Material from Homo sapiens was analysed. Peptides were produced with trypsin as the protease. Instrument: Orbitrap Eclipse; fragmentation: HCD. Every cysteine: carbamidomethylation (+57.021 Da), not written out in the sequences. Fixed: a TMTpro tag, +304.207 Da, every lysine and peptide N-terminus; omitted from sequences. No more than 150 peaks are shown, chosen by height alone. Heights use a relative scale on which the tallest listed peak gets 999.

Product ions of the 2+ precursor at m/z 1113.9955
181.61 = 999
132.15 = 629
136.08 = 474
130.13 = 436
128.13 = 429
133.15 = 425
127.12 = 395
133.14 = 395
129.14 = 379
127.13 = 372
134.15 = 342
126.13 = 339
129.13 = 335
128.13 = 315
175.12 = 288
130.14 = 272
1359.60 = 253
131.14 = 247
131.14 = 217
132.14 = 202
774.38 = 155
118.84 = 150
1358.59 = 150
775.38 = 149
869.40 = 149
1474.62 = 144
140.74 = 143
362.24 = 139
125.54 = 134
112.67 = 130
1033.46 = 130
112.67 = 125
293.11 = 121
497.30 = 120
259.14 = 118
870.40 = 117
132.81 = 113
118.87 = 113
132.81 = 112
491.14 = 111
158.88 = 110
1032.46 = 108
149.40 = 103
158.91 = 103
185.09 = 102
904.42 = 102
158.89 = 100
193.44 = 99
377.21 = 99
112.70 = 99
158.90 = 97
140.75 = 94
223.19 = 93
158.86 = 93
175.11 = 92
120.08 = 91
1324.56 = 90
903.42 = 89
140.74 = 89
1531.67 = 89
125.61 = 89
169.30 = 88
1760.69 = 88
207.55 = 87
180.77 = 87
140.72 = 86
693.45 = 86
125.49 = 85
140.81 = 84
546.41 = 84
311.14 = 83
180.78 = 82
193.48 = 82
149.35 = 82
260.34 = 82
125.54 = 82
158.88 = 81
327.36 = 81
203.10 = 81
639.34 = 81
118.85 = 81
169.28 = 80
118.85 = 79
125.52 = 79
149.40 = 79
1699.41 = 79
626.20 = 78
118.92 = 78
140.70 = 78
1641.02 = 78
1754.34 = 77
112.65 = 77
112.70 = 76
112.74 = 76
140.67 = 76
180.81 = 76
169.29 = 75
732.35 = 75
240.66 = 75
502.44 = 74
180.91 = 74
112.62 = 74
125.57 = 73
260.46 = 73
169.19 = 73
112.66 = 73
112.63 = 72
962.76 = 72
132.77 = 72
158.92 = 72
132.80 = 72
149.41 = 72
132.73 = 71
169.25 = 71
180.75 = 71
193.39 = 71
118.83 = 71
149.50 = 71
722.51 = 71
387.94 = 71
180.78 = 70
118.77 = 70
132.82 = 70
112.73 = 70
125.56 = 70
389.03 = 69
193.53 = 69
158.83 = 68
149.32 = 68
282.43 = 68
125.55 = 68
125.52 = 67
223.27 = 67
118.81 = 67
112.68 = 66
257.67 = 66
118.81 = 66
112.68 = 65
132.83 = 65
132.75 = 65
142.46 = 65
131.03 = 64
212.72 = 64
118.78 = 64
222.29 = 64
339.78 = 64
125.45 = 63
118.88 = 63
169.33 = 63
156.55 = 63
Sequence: GYNDDYYEESYFTTR
Confidence: high
PTMs: only the fixed ones; Formula: C94[13C]7H136N20[15N]2O35; Monoisotopic mass: 2225.9714 Da; Explained intensity: 44%; Bond coverage: 8 of 14; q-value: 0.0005; Source protein: Emerin (EMD, P50402); Taxon: Homo sapiens; Order taken from the database: Y2-N3, Y7-E8, S10-F12
Matched peaks: y1 = 175.12 | y3 = 377.21 | y6 = 774.38 | y7 = 903.42 | y10 = 1358.59 | b1 = 362.24 | b3 = 639.34 | b5 = 869.40 | b6 = 1032.46 | b8 = 1324.56 | y2-NH3 = 259.14 | a2 = 497.30 | immonium F = 120.08 | immonium Y = 136.08 | reporter = 126.13 | reporter = 127.12 | reporter = 127.13 | reporter = 128.13 | reporter = 128.13 | reporter = 129.13 | reporter = 129.14 | reporter = 130.13 | reporter = 130.14 | reporter = 131.14 | reporter = 131.14 | reporter = 132.14 | reporter = 132.15 | reporter = 133.14 | reporter = 133.15 | reporter = 134.15 | y6 isotope = 775.38 | b5 isotope = 870.40 | y7 isotope = 904.42 | b6 isotope = 1033.46